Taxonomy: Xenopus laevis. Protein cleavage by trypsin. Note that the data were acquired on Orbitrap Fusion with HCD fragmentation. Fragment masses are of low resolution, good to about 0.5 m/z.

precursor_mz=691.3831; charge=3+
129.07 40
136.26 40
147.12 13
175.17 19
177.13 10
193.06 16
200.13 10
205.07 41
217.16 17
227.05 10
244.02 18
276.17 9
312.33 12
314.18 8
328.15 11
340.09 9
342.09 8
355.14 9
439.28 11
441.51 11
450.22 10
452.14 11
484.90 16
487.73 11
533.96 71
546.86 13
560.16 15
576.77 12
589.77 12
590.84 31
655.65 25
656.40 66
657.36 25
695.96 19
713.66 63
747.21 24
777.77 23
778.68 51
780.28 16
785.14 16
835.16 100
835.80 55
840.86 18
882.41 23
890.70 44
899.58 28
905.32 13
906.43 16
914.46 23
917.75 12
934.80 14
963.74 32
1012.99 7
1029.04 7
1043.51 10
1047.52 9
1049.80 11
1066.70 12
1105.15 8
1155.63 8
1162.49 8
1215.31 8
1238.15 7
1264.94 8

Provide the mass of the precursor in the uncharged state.
2071.127 Da, the result of (m/z minus 1.00728) times 3.

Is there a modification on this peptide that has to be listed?
No reportable modification.

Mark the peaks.
* 175.17 = y1 +R
* 656.40 = y5
* 882.41 = y7 +IL
* 1066.70 = y9 +PS
* 533.96 = y9^2
* 590.84 = y10^2 +L
* 713.66 = y12^2 +DM
* 777.77 = y13^2 +E
* 835.16 = y14^2 +N
* 934.80 = y16^2 +AQ
* 205.07 = b2 +FG
* 276.17 = b3 +A
* 314.18 = y2-NH3
* 177.13 = a2
* 657.36 = y5 M+1

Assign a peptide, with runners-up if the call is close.
FGAQNEDMLPSILVLLRR
Confidence in the match: 99%